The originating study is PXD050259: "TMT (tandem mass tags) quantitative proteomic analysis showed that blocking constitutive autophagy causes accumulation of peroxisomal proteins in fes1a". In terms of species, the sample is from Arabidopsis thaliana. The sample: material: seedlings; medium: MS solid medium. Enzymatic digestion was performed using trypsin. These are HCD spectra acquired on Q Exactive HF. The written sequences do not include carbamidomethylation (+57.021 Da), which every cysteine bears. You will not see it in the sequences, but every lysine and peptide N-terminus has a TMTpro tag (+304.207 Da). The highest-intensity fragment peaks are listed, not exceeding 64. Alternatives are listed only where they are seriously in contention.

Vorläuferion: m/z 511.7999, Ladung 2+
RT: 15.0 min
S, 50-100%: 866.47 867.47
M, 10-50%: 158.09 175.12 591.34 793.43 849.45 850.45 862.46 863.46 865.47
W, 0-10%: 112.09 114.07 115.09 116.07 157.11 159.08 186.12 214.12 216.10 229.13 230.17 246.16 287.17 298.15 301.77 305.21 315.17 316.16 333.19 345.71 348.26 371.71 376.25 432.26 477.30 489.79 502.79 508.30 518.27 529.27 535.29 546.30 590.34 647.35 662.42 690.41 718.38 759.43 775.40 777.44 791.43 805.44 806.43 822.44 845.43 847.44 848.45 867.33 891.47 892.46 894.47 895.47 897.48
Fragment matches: y1+ (175.12); b3+ (591.34); y1-NH3+ (158.09); b4+ (690.41); b1+ (376.25); immonium R-NH3 (112.09); y3-NH3+ (316.16); b5+ (777.44); y2-NH3+ (229.13); b2+ (477.30); y3+ (333.19); y2+ (246.16); y6+ (647.35); a4+ (662.42); precursor-H2O++ (502.79); b5-H2O+ (759.43); y4+ (432.26); y5-NH3+ (529.27); y5+ (546.30); tag ion (305.21); y1-H2O+ (157.11); internal TNV (315.17); a1+ (348.26)
Best match: ATNVSAR
Confidence: high, 99%
Modified residues: only the fixed ones; Calculated monoisotopic mass: 1021.5841 Da; Precursor mass error: +1.1 ppm; Explained intensity: 31%; Neutral mass: 1021.585 Da